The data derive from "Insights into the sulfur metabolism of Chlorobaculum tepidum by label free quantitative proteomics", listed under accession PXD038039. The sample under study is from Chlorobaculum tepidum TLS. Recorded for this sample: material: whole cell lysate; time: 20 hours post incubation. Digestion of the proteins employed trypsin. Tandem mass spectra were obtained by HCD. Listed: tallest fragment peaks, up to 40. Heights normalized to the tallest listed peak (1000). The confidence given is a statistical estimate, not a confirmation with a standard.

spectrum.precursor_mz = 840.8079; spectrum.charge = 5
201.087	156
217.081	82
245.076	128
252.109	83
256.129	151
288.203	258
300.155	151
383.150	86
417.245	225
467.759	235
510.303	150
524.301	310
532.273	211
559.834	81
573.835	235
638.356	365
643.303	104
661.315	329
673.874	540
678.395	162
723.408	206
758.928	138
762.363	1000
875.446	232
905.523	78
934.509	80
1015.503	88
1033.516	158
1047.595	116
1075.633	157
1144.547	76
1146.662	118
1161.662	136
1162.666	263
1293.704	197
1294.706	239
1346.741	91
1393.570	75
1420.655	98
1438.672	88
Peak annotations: 762.363 [y6] | 673.874 [b12^2] | 638.356 [b11^2] | 661.315 [y5] | 524.301 [b9^2] | 288.203 [y2] | 467.759 [b8^2] | 573.835 [b10^2] | 875.446 [y7] | 417.245 [y3] | 532.273 [y4] | 723.408 [b13^2] | 678.395 [b6] | 1033.516 [y9] | 201.087 [int. AE] | 300.155 [int. AEV] | 758.928 [b14^2] | 245.076 [int. DE] | 1146.662 [b10] | 1047.595 [b9] | 643.303 [y5-H2O] | 1420.655 [y12-H2O] | 1346.741 [b12] | 1015.503 [y9-H2O] | 1438.672 [y12] | 383.150 [int. MNH] | 252.109 [int. NH] | 217.081 [int. TD] | 934.509 [b8] | 1144.547 [y10-H2O]
Hits:
* KAEVLHQQLVEAVAETDEELMNHFFEEGTLTEDELR, highly likely, 90%
Error: +0.6 ppm; Intensity explained: 80%; Organism: Chlorobaculum tepidum